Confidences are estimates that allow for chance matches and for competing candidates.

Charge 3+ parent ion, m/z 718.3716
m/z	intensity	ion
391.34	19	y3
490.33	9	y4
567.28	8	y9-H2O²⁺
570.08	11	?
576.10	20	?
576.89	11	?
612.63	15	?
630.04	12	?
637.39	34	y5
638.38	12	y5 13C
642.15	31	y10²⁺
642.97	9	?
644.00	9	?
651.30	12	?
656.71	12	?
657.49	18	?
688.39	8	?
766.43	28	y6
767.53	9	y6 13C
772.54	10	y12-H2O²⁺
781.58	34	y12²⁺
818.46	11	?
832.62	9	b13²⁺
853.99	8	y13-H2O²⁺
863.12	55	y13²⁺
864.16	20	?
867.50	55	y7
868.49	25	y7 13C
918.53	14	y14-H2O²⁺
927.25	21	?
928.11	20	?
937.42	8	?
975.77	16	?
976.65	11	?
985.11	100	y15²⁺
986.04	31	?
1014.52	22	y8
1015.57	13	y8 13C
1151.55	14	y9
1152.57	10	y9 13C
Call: ALDEYYDK[Label:2H(4)]HFTEFVPLR[Label:13C(6)] (99%)
PTMs: a SILAC label on K8 and a heavy SILAC label on R17
Monoisotopic mass: 2152.0874 Da
Precursor error: +2.6 ppm
Intensity explained: 66%
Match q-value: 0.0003
Organism: Homo sapiens
Neutral mass: 2152.093 Da
Order not fixed by the main ion series: A1-L2, D3-E4, Y6-D7, P15-R17

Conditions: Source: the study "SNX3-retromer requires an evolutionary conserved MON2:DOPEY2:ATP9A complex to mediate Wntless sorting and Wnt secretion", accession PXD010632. Sample source (organism): Homo sapiens. Digestion protease: trypsin. Precursors were fragmented using CID; instrument: LTQ Orbitrap Velos. Low-resolution MS/MS; allow 0.5 m/z on fragment masses.